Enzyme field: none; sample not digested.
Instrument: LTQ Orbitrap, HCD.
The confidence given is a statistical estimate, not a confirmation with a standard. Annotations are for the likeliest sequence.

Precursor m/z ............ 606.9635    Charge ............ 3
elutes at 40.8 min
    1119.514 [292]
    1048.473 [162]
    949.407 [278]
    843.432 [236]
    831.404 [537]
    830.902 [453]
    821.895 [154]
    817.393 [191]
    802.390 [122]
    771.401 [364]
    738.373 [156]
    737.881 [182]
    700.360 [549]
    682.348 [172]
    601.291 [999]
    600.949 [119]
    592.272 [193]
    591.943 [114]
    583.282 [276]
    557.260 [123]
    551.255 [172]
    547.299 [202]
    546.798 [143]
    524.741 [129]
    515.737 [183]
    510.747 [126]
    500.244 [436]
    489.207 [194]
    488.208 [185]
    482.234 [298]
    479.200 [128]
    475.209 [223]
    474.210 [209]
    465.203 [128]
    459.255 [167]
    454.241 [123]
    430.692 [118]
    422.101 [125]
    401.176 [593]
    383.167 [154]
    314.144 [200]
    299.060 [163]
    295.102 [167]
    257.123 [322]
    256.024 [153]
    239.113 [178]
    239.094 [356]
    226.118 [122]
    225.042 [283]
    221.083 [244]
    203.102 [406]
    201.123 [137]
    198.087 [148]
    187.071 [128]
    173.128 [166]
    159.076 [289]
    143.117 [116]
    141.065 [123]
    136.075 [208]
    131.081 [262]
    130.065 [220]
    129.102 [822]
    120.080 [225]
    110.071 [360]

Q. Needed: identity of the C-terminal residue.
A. Threonine, i.e. T.

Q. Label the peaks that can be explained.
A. [(257.123, "y2 +HT"), (314.144, "y3 +G"), (401.176, "y4 +S"), (500.244, "y5 +V"), (601.291, "y6 +T"), (700.360, "y7 +V"), (771.401, "y8 +A"), (802.390, "y15²⁺"), (830.902, "y16²⁺ +G"), (159.076, "b2 +GT"), (949.407, "b9"), (475.209, "b9²⁺"), (1048.473, "b10 +V"), (524.741, "b10²⁺"), (1119.514, "b11 +A"), (239.113, "y2-H2O"), (383.167, "y4-H2O"), (482.234, "y5-H2O"), (583.282, "y6-H2O"), (682.348, "y7-H2O"), (821.895, "y16-H2O²⁺"), (141.065, "b2-H2O"), (198.087, "b3-H2O"), (515.737, "b10-H2O²⁺"), (551.255, "b11-H2O²⁺"), (131.081, "a2"), (173.128, "VT-CO internal"), (187.071, "GE internal"), (201.123, "VT internal"), (110.071, "H immonium"), (136.075, "Y immonium"), (831.404, "y16²⁺ 13C")]

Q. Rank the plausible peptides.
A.
1. GTGENYRGNVAVTVSGHT (confidence 99%)

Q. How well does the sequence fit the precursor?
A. Theoretical m/z = 606.9625, thus error = +1.7 ppm.